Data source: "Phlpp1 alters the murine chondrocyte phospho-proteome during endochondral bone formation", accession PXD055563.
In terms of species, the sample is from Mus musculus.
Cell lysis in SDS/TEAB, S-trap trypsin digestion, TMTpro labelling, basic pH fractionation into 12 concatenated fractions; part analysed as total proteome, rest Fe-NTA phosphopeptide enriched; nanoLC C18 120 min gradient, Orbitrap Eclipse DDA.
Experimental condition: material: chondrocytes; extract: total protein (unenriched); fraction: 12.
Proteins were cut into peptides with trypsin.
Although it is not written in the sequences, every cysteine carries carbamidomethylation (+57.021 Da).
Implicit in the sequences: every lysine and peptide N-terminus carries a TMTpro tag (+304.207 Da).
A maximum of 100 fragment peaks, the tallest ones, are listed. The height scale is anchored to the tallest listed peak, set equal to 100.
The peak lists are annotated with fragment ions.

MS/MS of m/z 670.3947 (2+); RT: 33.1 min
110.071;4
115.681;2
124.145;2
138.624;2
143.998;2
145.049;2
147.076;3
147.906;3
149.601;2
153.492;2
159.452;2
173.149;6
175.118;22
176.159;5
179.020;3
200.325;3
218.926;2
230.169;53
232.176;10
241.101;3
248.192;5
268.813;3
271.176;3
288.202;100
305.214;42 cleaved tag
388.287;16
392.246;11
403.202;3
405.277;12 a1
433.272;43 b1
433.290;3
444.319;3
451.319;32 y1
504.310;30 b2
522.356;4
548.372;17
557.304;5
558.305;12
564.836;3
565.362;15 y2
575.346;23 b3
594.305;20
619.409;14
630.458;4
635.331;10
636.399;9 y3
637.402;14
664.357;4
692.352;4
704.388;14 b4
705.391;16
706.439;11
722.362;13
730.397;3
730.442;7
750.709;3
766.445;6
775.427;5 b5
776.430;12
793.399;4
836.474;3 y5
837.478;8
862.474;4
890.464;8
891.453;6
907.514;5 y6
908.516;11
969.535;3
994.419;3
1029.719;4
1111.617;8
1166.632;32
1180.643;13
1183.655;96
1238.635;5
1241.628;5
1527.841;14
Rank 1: QAAEANK (confident)
Modified residues: only the fixed ones
Formula: C45[13C]14H100N12[15N]4O18
Calculated monoisotopic mass: 1338.7753 Da
Precursor error: -0.3 ppm
Backbone bonds with an ion: 6 of 6
Order not fixed by the main ion series: none